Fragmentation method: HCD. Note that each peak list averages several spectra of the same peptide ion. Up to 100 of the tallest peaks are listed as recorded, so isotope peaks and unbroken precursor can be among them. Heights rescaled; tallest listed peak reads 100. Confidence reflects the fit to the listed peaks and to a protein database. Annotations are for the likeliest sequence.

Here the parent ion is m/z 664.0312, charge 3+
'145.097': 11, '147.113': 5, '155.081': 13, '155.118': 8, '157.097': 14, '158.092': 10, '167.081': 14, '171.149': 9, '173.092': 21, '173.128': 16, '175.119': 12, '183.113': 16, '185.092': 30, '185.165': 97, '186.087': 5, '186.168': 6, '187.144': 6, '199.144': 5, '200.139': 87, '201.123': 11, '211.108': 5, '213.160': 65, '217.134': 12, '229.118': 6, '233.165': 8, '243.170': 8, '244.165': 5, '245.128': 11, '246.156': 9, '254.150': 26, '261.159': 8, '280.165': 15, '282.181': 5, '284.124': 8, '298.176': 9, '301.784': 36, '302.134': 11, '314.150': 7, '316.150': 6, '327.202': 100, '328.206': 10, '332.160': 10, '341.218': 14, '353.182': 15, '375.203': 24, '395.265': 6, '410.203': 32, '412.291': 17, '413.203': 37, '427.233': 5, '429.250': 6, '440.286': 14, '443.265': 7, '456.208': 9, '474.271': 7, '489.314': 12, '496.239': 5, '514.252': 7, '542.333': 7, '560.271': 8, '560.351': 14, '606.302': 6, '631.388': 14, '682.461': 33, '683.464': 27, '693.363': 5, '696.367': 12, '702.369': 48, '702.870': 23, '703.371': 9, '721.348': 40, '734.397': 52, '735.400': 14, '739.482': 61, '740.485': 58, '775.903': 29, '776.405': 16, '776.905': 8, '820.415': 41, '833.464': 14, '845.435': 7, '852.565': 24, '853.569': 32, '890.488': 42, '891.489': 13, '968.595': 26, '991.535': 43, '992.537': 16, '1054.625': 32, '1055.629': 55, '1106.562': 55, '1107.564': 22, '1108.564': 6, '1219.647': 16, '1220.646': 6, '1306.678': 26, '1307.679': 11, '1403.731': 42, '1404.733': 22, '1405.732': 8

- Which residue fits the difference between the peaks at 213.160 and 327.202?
  The residue matching the gap of 114.042 is asparagine (N), residue mass 114.043.

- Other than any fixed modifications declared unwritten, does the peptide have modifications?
  No modifications to list.

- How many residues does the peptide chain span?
  The peptide is 19 residues long.

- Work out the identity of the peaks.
  147.113 [y_1 +K] | 489.314 [y_4 +SVR] | 560.351 [y_5 +A] | 631.388 [y_6 +A] | 734.397 [y_7 +C] | 833.464 [y_8 +V] | 890.488 [y_9 +G] | 991.535 [y_10 +T] | 1106.562 [y_11 +D] | 1219.647 [y_12 +I] | 1306.678 [y_13 +S] | 1403.731 [y_14 +P] | 702.369 [y_14++] | 775.903 [y_15++ +F] | 213.160 [b_2 +VL] | 327.202 [b_3 +N] | 440.286 [b_4 +I] | 693.363 [y_14-H2O++] | 185.165 [a_2] | 412.291 [a_4] | 280.165 [internal PSI-H2O] | 298.176 [internal PSI] | 314.150 [internal FPS-H2O] | 316.150 [internal SID] | 332.160 [internal FPS] | 341.218 [internal LNI] | 375.203 [internal NIF] | 413.203 [internal PSID] | 514.252 [internal PSIDT] | 186.168 [a_2 isotope] | 328.206 [b_3 isotope] | 702.870 [y_14++ isotope] | 703.371 [y_14++ 2nd isotope] | 735.400 [y_7 isotope] | 776.405 [y_15++ isotope] | 776.905 [y_15++ 2nd isotope] | 891.489 [y_9 isotope] | 992.537 [y_10 isotope] | 1107.564 [y_11 isotope] | 1108.564 [y_11 2nd isotope] | 1220.646 [y_12 isotope] | 1307.679 [y_13 isotope] | 1404.733 [y_14 isotope] | 1405.732 [y_14 2nd isotope]

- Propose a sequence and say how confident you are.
  1. VLNIFPSIDTGVCAASVRK, probability 0.99

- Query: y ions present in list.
  y1, y4, y5, y6, y7, y8, y9, y10, y11, y12, y13, y14 and y15.